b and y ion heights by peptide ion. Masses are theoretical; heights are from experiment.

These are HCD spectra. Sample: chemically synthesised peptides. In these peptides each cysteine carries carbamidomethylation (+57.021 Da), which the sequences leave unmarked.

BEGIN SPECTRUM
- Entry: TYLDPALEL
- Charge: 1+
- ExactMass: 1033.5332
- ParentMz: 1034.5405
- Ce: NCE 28
903.446 21 = b8
774.403 35 = b7
770.429 2 = y7
661.319 27 = b6
657.345 11 = y6
590.282 5 = b5
542.318 100 = y5
493.229 24 = b4
445.266 2 = y4
378.202 7 = b3
374.229 8 = y3
265.118 23 = b2
261.145 3 = y2
END SPECTRUM

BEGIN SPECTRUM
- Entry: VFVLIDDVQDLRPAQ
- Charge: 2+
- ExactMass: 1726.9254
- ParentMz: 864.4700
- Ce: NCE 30
1481.796 7 = y13
1413.774 14 = b12
1382.727 26 = y12
1269.643 48 = y11
1156.559 72 = y10
1041.532 21 = y9
926.505 19 = y8
901.503 1 = b8
827.437 28 = y7
802.435 4 = b7
699.378 17 = y6
687.408 2 = b6
584.352 37 = y5
572.381 5 = b5
471.267 28 = y4
459.297 30 = b4
346.213 86 = b3
315.166 32 = y3
247.144 100 = b2
218.114 4 = y2
147.076 9 = y1
END SPECTRUM

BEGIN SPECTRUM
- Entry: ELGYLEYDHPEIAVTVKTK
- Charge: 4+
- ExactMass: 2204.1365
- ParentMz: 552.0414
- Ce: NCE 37
1085.656 75 = y10
988.604 9 = y9
871.970 17 = y15++
859.561 12 = y8
815.428 44 = y14++
750.906 37 = y13++
746.477 33 = y7
675.440 39 = y6
669.375 9 = y12++
611.861 24 = y11++
576.372 100 = y5
543.332 14 = y10++
475.324 35 = y4
463.219 4 = b4
376.255 64 = y3
338.224 6 = y6++
300.155 9 = b3
288.689 11 = y5++
248.160 72 = y2
243.134 56 = b2
159.113 4 = y4+++
147.113 23 = y1
END SPECTRUM

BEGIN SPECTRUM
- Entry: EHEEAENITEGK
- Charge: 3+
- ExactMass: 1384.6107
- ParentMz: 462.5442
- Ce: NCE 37
839.317 12 = b7
725.274 22 = b6
661.352 13 = y6
596.231 43 = b5
547.309 18 = y5
525.194 41 = b4
434.225 100 = y4
396.151 48 = b3
333.177 28 = y3
274.158 1 = y5++
267.109 69 = b2
217.616 2 = y4++
204.134 98 = y2
147.113 25 = y1
END SPECTRUM

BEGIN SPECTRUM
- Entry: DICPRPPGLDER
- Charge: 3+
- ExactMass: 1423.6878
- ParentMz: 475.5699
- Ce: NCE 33
893.430 35 = b8
783.400 28 = y7
686.347 6 = y6
598.796 100 = y10++
589.294 5 = y5
518.780 92 = y9++
470.254 6 = y8++
419.188 5 = y3
392.203 5 = y7++
389.149 1 = b3
304.162 81 = y2
229.118 8 = b2
175.119 17 = y1
END SPECTRUM

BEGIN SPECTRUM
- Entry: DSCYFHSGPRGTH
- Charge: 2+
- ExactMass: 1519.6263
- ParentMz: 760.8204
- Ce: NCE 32
1365.564 5 = b12
1158.544 14 = y10
995.481 37 = y9
954.341 3 = b8
897.320 12 = b7
848.412 78 = y8
810.288 13 = b6
711.353 100 = y7
703.307 29 = y12++
683.286 9 = b12++
673.229 8 = b5
659.791 15 = y11++
624.321 47 = y6
604.251 2 = b10++
579.776 12 = y10++
567.300 12 = y5
526.160 13 = b4
498.244 14 = y9++
470.247 2 = y4
424.710 15 = y8++
363.097 40 = b3
356.180 2 = y7++
314.146 6 = y3
257.124 1 = y2
203.066 3 = b2
156.077 55 = y1
END SPECTRUM

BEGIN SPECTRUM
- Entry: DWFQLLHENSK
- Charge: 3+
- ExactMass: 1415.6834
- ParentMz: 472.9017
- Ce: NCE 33
968.516 6 = y8
840.457 79 = y7
727.373 61 = y6
614.289 97 = y5
558.296 100 = y9++
484.762 21 = y8++
477.230 48 = y4
420.732 21 = y7++
364.190 15 = y6++
348.188 33 = y3
307.648 33 = y5++
302.114 70 = b2
234.145 18 = y2
147.113 21 = y1
END SPECTRUM

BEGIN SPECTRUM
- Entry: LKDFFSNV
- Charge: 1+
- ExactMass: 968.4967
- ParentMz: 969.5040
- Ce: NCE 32
856.420 28 = y7
852.425 42 = b7
738.382 40 = b6
651.350 74 = b5
613.298 11 = y5
504.282 76 = b4
466.230 14 = y4
357.213 100 = b3
319.161 28 = y3
242.186 53 = b2
232.129 26 = y2
END SPECTRUM

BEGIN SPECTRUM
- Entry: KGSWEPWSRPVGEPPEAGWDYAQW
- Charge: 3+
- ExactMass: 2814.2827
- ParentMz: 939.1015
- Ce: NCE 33
1496.728 7 = b13
1367.686 1 = b12
1319.569 4 = y11
1310.664 3 = b11
1306.104 5 = b23++
1242.074 14 = b22++
1206.556 14 = b21++
1125.024 84 = b20++
1114.543 8 = b9
1067.511 15 = b19++
974.471 69 = b18++
958.442 1 = b8
945.960 42 = b17++
910.442 73 = b16++
871.410 5 = b7
845.920 5 = b15++
797.394 28 = b14++
748.868 100 = b13++
685.330 4 = b6
684.346 4 = b12++
655.836 11 = b11++
588.278 51 = b5
567.256 3 = y4
557.775 8 = b9++
459.235 9 = b4
404.193 7 = y3
333.156 57 = y2
273.156 9 = b3
205.097 82 = y1
186.124 7 = b2
137.081 9 = b3++
END SPECTRUM

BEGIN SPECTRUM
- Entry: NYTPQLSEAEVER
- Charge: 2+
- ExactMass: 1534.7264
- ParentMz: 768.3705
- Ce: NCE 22
1258.627 17 = y11
1157.580 100 = y10
1060.527 2 = y9
932.468 7 = y8
819.384 20 = y7
732.352 5 = y6
717.357 5 = b6
629.817 39 = y11++
603.310 5 = y5
579.293 83 = y10++
532.273 2 = y4
403.230 2 = y3
379.161 39 = b3
304.162 5 = y2
278.114 56 = b2
END SPECTRUM

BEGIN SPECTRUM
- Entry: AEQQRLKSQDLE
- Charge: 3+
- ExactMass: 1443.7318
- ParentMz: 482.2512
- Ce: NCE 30
854.484 5 = b7
726.389 9 = b6
687.355 5 = y11++
649.347 8 = b11++
622.833 15 = y10++
613.305 5 = b5
592.805 100 = b10++
558.804 3 = y9++
471.262 4 = b8++
427.746 1 = b7++
329.146 3 = b3
261.145 5 = y2
201.087 15 = b2
148.060 45 = y1
END SPECTRUM

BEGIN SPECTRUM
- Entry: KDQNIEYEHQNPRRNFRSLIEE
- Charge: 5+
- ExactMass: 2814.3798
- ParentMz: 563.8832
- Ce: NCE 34
962.990 2 = y15++
898.469 2 = y14++
815.407 2 = y19+++
809.407 1 = b19+++
777.393 4 = y18+++
765.910 1 = y12++
739.698 55 = y17+++
728.357 13 = b6
708.889 2 = y11++
696.684 100 = y16+++
642.329 35 = y15+++
599.315 62 = b5
553.629 5 = y13+++
486.231 35 = b4
372.188 10 = b3
300.161 1 = b5++
277.103 2 = y2
244.129 7 = b2
243.619 2 = b4++
148.060 19 = y1
END SPECTRUM

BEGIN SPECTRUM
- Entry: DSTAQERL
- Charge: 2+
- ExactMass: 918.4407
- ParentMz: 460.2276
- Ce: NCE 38
804.421 1 = y7
717.389 44 = y6
616.341 100 = y5
545.304 84 = y4
417.246 35 = y3
308.674 2 = y5++
288.203 22 = y2
273.156 3 = y4++
203.066 13 = b2
132.102 8 = y1
END SPECTRUM

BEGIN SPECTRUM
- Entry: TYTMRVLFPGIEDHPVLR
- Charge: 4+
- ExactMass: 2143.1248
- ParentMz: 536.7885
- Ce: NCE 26
1035.558 1 = y9
1012.528 9 = b8
865.453 14 = y7
752.376 5 = b6
736.410 3 = y6
681.700 11 = y17+++
653.308 2 = b5
640.347 11 = b11++
627.345 100 = y16+++
621.383 6 = y5
593.663 8 = y15+++
566.809 60 = y10++
549.982 1 = y14+++
518.283 12 = y9++
506.768 1 = b8++
489.772 3 = y8++
484.324 11 = y4
433.230 4 = y7++
378.208 31 = y10+++
376.692 3 = b6++
368.709 3 = y6++
366.166 1 = b3
311.195 2 = y5++
265.118 11 = b2
242.666 3 = y4++
175.119 2 = y1
END SPECTRUM